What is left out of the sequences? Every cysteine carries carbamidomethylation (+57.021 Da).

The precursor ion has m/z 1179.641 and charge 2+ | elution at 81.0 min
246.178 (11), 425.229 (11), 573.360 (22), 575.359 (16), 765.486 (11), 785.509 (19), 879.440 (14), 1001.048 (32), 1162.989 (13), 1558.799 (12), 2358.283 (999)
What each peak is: 246.178 is y2 | 573.360 is y5 | 765.486 is y7-H2O | 879.440 is y15-H2O++ | 2358.283 is precursor
Call: GVIITVENFDKMPMPIVLDVK (prob. 60%)

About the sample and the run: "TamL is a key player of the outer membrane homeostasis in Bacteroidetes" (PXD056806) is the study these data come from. The material is from Flavobacterium johnsoniae. Experimental condition: medium: CYE medium. Protein cleavage by trypsin. Which instrument? timsTOF Pro.